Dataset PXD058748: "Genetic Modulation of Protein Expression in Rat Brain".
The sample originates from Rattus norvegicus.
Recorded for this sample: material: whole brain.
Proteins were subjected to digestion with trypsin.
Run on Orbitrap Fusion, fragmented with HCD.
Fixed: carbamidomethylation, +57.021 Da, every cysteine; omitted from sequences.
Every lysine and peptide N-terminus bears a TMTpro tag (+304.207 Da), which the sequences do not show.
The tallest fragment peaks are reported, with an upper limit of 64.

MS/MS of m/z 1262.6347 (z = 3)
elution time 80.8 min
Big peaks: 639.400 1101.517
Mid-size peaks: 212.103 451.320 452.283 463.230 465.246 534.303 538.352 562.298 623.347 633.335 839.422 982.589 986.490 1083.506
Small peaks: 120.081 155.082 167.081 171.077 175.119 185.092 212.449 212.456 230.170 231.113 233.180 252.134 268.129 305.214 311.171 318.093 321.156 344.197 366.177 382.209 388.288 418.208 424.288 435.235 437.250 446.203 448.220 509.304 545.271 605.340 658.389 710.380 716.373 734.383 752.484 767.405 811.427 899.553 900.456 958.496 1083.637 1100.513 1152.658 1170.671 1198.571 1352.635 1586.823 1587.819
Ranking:
#1 FGNSEFDPPGPNVATTTVSDDVSM[Oxidation]TFITSK (0.90)
PTMs: oxidation on M24 | Elemental formula: C154[13C]14H259N35[15N]4O57S | Monoisotopic mass: 3784.8639 Da | Precursor mass error: +4.9 ppm | Bond coverage: 14 of 29 | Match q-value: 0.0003 | From protein: Eukaryotic translation initiation factor 3 subunit G (Eif3g, Q5RK09) | Residues: 105-134 | Protein's organism: Rattus norvegicus | Neutral mass: 3784.882 Da | Residues the ladder does not order: P9-G10, P11-T25
Ions assigned:
120.08	F immonium
155.08	int(PG)
212.10	int(PN)
252.13	int(PPG)
305.21	intact tag
311.17	int(PNV)
318.09	int(SDD)
366.18	int(PGPN)
382.21	int(PNVA)
424.29	a1
451.32	y1
452.28	b1
463.23	int(PPGPN)
465.25	int(PGPNV)
509.30	b2
538.35	y2
562.30	int(PPGPNV)
605.34	b3-H2O
623.35	b3
639.40	y3
710.38	b4
716.37	y10-NH3++
752.48	y4
811.43	a5
839.42	b5
899.55	y5
958.50	a6
982.59	y6-H2O
986.49	b6
1083.51	b7-H2O
1083.64	y7-CH4SO
1101.52	b7
1170.67	y8-CH4SO
1198.57	b8
1352.64	b10
1586.82	y12-CH4SO
1587.82	y12-CH4SO isotope